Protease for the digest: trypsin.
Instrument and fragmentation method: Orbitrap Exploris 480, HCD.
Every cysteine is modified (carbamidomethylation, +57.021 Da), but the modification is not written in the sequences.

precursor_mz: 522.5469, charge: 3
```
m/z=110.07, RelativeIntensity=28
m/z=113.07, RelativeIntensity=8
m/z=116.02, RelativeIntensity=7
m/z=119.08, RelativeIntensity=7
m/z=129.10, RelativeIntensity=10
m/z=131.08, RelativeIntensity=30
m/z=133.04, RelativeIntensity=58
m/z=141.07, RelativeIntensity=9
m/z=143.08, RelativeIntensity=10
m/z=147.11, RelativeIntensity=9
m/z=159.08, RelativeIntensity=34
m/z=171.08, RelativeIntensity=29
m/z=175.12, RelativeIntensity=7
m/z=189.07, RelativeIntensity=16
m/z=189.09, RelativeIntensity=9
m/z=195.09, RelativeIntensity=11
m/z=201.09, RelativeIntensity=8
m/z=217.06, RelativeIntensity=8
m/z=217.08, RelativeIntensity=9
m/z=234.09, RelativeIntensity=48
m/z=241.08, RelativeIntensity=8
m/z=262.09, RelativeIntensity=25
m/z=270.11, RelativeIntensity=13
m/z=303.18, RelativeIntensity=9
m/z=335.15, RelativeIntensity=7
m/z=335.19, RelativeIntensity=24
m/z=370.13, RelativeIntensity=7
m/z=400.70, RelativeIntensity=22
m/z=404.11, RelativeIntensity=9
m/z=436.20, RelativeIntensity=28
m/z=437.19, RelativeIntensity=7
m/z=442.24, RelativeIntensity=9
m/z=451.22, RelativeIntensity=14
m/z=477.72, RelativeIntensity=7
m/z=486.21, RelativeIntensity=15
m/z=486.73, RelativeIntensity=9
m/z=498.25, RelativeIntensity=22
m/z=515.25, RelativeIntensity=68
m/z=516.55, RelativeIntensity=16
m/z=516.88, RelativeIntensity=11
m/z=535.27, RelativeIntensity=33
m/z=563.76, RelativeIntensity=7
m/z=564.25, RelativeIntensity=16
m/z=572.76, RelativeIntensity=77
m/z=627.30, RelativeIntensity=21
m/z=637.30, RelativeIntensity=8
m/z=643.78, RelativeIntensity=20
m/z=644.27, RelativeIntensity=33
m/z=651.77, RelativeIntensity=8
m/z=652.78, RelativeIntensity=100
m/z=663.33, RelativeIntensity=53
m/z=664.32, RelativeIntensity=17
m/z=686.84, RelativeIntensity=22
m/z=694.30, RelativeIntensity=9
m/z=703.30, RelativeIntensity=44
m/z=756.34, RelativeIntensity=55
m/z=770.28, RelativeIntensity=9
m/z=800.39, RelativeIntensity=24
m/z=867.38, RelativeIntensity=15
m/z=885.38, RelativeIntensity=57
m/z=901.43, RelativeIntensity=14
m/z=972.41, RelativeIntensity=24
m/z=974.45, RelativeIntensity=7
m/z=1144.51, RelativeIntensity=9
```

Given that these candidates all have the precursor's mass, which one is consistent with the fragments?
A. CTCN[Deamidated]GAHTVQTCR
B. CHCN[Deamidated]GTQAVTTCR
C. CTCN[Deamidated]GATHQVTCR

C

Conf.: 0.99
Marked peaks: [(652.78, "y11++"), (572.76, "y10++"), (515.25, "y9++"), (133.04, "a1"), (663.33, "y5"), (234.09, "a2"), (703.30, "y12++"), (644.27, "y11-NH3++"), (535.27, "y4"), (436.20, "y3"), (110.07, "immonium H"), (262.09, "b2"), (800.39, "y6"), (400.70, "y6++"), (643.78, "y11-H2O++"), (516.55, "precursor-H2O+++"), (564.25, "y10-NH3++"), (451.22, "y7++"), (901.43, "y7"), (516.88, "precursor-NH3+++"), (486.73, "y8++"), (1144.51, "y10"), (404.11, "b3-H2O"), (694.30, "y12-H2O++"), (335.15, "y2"), (175.12, "y1"), (563.76, "y10-H2O++")]